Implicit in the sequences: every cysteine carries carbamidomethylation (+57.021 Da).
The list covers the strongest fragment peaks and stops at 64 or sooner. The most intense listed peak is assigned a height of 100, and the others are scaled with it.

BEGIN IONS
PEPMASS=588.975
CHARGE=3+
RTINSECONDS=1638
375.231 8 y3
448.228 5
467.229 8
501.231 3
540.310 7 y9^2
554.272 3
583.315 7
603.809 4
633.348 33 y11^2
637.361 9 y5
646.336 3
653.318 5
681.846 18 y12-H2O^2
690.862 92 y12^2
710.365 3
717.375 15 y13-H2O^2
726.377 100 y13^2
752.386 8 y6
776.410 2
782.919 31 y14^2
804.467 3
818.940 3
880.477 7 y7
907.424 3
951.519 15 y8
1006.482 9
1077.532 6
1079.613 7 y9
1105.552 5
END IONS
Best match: EALADGEKAKDYVVEK 0.99
Theoretical neutral mass: 1763.8941 Da
Intensity explained: 83%
Cleavages seen: 10 of 15
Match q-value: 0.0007
Order taken from the database: E1-A2, G6-E7, Y12-V13, V14-K16

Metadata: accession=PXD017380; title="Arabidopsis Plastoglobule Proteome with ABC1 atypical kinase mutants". Organism of origin: Arabidopsis thaliana. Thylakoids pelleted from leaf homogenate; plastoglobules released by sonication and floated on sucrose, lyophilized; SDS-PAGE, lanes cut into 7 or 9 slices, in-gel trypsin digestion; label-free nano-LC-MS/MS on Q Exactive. The sample: strain: Col-0; time: 2.5 weeks growth; medium: soil, 16 hour photoperiod. Cleaved with trypsin. Instrument used: Q Exactive.